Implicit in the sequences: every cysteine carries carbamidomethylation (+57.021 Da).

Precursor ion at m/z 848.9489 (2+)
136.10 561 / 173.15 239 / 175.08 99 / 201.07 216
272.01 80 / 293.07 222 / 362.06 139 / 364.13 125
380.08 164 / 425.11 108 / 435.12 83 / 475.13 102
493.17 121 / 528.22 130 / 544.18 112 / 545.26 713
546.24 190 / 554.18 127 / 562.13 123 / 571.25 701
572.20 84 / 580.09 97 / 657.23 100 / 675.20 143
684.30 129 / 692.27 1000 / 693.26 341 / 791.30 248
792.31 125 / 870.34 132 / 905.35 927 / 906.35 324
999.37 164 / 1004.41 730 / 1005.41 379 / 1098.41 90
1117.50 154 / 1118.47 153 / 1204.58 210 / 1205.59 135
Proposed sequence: SLYESLVNVFPTTAR
Match confidence: 99%
PTMs: none
Precursor error: +0.0 ppm
Explained intensity: 63%
Bond coverage: 10 of 14
Protein match: Protein suppressor of forked (su(f), P25991)
Protein positions: 53-67
Organism: Drosophila melanogaster
Residues the ladder does not order: S1-L2, P11-A14
Peak labels:
m/z 136.10: imm(Y)
m/z 173.15: a2
m/z 175.08: y1
m/z 201.07: b2
m/z 364.13: b3
m/z 475.13: b4-H2O
m/z 493.17: b4
m/z 528.22: y5-NH3
m/z 545.26: y5
m/z 546.24: y5 isotope
m/z 562.13: b5-H2O
m/z 580.09: b5
m/z 675.20: b6-H2O or y6-NH3
m/z 692.27: y6
m/z 791.30: y7
m/z 905.35: y8
m/z 1004.41: y9
m/z 1117.50: y10
m/z 1204.58: y11
m/z 1205.59: y11 isotope

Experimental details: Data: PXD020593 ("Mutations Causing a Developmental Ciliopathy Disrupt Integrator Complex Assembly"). Species in the dataset: Drosophila melanogaster and Homo sapiens. Peptides were generated by digestion with trypsin. Measurements were performed with Orbitrap Fusion as the instrument. Low-resolution MS/MS; allow 0.5 m/z on fragment masses.